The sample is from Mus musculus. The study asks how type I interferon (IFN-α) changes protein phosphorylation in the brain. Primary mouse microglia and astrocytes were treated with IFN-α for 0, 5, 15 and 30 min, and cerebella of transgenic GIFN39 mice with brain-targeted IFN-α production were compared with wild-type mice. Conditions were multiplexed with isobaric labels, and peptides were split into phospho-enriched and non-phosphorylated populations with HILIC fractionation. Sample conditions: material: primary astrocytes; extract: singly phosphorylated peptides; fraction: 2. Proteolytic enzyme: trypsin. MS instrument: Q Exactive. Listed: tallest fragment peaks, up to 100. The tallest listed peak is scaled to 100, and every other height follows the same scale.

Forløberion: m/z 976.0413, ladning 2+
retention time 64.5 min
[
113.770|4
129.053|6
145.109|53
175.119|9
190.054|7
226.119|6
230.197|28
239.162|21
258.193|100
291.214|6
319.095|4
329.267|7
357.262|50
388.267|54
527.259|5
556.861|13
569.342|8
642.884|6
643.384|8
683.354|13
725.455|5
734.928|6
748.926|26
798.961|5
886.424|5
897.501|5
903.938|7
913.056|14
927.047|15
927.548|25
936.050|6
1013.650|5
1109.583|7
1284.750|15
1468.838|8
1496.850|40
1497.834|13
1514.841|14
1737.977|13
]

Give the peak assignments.
145.109 whole tag
230.197 a1
258.193 b1
291.214 y1
329.267 a2
357.262 b2
388.267 y2
556.861 y7-H3PO4²⁺
569.342 b4
642.884 y9-H3PO4²⁺
643.384 y9-H3PO4²⁺ iso1
683.354 y9-NH3²⁺
748.926 y11-H3PO4²⁺
927.047 p-H3PO4²⁺
927.548 p-H3PO4²⁺ iso1
1013.650 y6-H3PO4
1496.850 y11-H3PO4

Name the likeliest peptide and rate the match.
[iTRAQ4plex]-LVPDGDVK[iTRAQ4plex]QRS[Phospho]PK[iTRAQ4plex] - confident